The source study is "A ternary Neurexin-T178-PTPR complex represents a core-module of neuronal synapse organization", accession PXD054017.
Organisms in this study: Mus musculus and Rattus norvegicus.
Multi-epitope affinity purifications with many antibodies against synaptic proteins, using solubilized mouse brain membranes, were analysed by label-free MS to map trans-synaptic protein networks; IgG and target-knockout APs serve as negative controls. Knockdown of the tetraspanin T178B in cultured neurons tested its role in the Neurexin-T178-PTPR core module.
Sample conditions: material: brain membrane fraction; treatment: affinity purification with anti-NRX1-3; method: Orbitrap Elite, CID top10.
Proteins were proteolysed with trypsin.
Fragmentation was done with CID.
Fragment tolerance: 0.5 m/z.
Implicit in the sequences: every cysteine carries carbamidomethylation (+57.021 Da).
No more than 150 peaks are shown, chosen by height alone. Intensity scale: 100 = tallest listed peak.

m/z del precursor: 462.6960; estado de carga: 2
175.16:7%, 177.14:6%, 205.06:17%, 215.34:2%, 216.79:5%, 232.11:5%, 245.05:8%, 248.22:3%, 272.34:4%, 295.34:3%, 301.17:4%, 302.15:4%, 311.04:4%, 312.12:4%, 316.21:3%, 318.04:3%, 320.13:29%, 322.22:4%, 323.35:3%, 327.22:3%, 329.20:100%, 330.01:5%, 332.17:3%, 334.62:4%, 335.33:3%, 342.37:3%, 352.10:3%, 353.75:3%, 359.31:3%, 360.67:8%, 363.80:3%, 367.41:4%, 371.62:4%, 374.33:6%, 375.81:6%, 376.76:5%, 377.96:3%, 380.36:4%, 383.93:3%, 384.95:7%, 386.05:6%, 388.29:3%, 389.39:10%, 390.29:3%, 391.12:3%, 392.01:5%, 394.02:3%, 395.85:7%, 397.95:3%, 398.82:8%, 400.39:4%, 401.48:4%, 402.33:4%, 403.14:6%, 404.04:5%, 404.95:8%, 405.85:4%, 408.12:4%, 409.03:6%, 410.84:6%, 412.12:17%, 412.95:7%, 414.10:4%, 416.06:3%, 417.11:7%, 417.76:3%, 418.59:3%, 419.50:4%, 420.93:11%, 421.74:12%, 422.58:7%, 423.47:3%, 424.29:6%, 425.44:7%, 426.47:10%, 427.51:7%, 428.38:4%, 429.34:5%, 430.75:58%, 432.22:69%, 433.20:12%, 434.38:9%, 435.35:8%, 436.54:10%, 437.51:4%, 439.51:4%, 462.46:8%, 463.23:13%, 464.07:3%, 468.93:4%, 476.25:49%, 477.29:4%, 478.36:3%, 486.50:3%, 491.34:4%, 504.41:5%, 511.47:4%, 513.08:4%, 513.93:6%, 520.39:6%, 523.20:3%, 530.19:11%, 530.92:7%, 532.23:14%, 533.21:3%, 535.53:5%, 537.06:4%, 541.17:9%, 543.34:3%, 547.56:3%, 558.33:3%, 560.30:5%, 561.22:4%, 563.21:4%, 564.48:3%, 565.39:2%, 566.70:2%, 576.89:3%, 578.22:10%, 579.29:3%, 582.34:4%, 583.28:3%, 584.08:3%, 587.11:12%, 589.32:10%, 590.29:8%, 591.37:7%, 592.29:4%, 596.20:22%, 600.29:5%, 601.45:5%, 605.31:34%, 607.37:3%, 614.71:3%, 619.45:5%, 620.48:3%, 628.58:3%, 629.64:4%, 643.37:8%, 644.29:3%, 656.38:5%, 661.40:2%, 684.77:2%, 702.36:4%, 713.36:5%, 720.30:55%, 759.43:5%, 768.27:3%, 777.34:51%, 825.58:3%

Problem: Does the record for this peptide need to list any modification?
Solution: Yes; oxidation on M5.

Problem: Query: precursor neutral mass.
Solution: 923.377 Da [(m/z − 1.00728) × 2].

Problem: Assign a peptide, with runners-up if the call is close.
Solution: FGDEM[Oxidation]PGR, probability 99%

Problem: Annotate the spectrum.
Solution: 175.16 y1, 177.14 a2, 205.06 b2, 232.11 y2, 302.15 b3-H2O, 320.13 b3, 329.20 y3, 360.67 y6++, 389.39 y7++, 476.25 y4, 477.29 y4 isotope, 578.22 b5-H2O, 579.29 b5-H2O isotope, 596.20 b5, 605.31 y5, 720.30 y6, 777.34 y7

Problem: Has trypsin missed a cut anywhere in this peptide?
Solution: No.